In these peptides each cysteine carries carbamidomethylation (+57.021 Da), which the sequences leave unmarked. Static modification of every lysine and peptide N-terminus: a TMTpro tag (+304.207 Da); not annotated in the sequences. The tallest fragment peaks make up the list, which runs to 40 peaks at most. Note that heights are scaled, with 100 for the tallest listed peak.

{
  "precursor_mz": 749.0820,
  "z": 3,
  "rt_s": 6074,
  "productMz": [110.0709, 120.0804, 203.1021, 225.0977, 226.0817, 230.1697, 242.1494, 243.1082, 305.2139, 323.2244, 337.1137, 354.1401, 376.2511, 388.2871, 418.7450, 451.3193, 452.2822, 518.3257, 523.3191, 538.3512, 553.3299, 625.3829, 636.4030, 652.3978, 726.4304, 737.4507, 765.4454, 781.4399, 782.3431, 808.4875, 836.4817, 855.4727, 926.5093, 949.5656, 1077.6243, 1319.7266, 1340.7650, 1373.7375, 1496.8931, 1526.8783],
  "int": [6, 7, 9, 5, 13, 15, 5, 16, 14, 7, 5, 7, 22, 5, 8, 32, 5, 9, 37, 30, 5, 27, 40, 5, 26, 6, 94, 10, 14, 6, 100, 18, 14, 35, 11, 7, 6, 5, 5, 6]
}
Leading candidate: AFLEALQNQAETSSK
Reliability: high, 99%
Molecular formula: C86[13C]14H163N21[15N]4O32 | Matched intensity: 79% | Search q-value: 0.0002 | From protein: Heat shock protein 75 kDa, mitochondrial (Trap1, Q9CQN1) | Precursor neutral mass: 2244.224 Da | Residues the ladder does not order: N8-Q9
Matched peaks:
imm(F)	120.0804
int LQ	242.1494
int QN	243.1082
cleaved tag	305.2139
b1	376.2511
y1	451.3193
b2	523.3191
y2	538.3512
y3	625.3829
b3	636.4030
y4	726.4304
a4	737.4507
b4	765.4454
a5	808.4875
b5	836.4817
y5	855.4727
y6	926.5093
b6	949.5656
b7	1077.6243
b9	1319.7266
b10-NH3	1373.7375

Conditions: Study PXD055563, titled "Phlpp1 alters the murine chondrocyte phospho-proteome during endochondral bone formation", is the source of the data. The analysed material came from Mus musculus. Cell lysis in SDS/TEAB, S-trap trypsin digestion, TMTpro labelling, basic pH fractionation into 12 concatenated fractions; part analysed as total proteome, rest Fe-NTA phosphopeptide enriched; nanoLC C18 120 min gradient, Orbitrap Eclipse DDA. Conditions of this sample: material: chondrocytes; extract: total protein (unenriched); fraction: 01. The proteins were cleaved with trypsin.